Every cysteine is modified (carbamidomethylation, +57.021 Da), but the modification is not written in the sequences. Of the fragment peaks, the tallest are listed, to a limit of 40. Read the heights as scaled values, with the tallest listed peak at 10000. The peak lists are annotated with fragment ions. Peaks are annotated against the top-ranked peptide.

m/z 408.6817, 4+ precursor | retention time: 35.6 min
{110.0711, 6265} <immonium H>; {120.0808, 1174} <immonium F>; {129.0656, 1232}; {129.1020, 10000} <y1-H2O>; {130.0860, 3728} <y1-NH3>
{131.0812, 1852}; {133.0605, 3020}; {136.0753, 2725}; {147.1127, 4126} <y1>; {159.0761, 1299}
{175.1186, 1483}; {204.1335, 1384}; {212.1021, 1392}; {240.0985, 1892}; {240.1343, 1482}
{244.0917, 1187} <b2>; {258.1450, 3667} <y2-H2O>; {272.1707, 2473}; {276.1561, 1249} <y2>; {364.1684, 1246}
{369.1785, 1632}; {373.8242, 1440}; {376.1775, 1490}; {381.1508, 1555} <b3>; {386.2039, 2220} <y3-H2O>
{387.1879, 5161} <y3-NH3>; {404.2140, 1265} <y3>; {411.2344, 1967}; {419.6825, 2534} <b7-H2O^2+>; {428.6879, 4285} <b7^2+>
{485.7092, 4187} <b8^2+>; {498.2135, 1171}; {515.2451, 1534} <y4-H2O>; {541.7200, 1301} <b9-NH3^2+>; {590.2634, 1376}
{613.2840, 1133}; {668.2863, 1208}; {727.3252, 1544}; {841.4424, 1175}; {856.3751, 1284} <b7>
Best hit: DQHFRGDNEEQEK (confidence 99%)
Modifications: none
Chemical formula: C66H98N22O27
Error: +0.3 ppm
Share of listed intensity explained: 61%
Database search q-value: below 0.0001
Taxon: Mus musculus
Observed mass: 1630.698 Da

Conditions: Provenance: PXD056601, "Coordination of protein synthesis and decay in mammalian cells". The sample was taken from Mus musculus. The digesting enzyme was trypsin. The mass spectrometer used was Orbitrap Exploris 480, with HCD as the fragmentation method.